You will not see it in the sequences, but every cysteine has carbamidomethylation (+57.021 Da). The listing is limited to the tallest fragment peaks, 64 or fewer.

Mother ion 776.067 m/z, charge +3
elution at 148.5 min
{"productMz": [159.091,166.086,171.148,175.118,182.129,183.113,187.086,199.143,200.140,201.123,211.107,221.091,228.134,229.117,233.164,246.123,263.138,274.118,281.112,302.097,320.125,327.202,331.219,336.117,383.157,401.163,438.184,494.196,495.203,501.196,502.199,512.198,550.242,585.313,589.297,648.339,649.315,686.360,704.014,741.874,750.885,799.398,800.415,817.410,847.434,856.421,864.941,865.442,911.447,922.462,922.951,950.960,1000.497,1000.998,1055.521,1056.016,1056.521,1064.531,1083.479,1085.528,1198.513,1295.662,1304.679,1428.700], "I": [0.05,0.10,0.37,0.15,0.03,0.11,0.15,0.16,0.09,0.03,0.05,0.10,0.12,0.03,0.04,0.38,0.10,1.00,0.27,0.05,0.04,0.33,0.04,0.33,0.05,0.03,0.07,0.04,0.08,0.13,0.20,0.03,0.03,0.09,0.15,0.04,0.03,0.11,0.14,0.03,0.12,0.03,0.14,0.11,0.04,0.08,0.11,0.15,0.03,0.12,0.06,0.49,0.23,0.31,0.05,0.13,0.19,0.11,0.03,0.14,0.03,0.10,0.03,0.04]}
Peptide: VVQVGDEVEVQVLDIDEERR
Confidence in the match: 0.99
Theoretical neutral mass: 2325.1812 Da | Explained intensity: 46% | Species: Pseudomonas aeruginosa | Stretches of unproven order: V10-D14, I15-D16
Assigned peaks: a2 171.15; y1 175.12; b2 199.14; GDE internal 302.10; b3 327.20; y2 331.22; VGDE internal 401.16; y4 589.30; y11++ 686.36; y12-H2O++ 741.87; y12++ 750.89; y6-H2O 799.40; y13++ 800.42; y6 817.41; y14-NH3++ 856.42; y14++ 864.94; y14++ isotope 865.44; y15++ 922.46; y16++ 950.96; y17++ 1000.50; y17++ isotope 1001.00; y18-H2O++ 1055.52; y18-NH3++ 1056.02; y18-NH3++ isotope 1056.52; y18++ 1064.53

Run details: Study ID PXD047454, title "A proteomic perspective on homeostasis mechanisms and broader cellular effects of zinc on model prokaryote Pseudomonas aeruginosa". Organism: Pseudomonas aeruginosa PAO1. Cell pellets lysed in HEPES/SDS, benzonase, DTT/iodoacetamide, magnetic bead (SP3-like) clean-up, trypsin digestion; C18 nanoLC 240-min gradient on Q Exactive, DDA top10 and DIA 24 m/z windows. Recorded for this sample: material: cells; medium: M9 minimal medium; time: 16 h (mid-log phase). Digestion: trypsin. Source instrument: Q Exactive.